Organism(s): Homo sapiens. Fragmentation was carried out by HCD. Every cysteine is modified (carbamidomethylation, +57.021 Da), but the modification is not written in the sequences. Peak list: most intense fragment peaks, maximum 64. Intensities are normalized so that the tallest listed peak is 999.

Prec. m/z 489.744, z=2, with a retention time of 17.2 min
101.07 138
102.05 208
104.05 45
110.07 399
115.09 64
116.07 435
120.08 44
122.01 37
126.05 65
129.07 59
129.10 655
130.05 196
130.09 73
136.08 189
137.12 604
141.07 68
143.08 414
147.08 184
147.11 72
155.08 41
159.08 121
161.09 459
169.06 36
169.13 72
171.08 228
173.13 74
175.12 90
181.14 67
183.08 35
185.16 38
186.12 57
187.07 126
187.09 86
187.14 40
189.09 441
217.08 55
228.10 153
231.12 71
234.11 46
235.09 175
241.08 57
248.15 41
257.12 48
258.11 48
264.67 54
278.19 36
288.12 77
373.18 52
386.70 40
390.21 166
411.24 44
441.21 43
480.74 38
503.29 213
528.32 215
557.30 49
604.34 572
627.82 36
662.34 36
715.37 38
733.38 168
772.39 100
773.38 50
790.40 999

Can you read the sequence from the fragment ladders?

The precursor's neutral mass is 977.473 Da, given m/z 489.744 and charge 2+.

y fragments, read from the C-terminus, starting with one water and one proton (19.018):
y1 147.08: +128.06 = Q
y2 234.11: +87.03 = S
y3 390.21: +156.10 = R
y4 503.29: +113.08 = L/I
y5 604.34: +101.05 = T
y6 733.38: +129.04 = E
y7 790.40: +57.02 = G
From the last y ion to the whole peptide (MH+): 188.08 = maybe G + M, or S + T; order not shown

Combined: [gap 188.08]GETLRSQ. These steps give only the mass of each gap. Each L may be isoleucine.

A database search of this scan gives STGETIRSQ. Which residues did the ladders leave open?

188.08 Da is ST, whose residues add up to 188.080.
The whole peptide comes to 977.478 Da, against 977.473 measured.

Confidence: 99%
Matched peaks:
y(7): 790.40
y(5): 604.34
a(2): 161.09
b(2): 189.09
b(2)-H2O: 171.08
y(4): 503.29
immonium E: 102.05
y(1)-NH3: 130.05
y(1): 147.08
y(6): 733.38
y(3): 390.21
b(3)-H2O: 228.10
immonium Q: 101.07
int. GE: 187.07
int. TG: 159.08
y(7)-H2O: 772.39
int. TGE: 288.12
int. TG-H2O: 141.07
y(1)-H2O: 129.07
y(2)-NH3: 217.08
y(3)-NH3: 373.18
y(7)-NH3: 773.38
y(2): 234.11
y(7)-H2O^2: 386.70
y(6)-H2O: 715.37
precursor-H2O^2: 480.74
int. GE-H2O: 169.06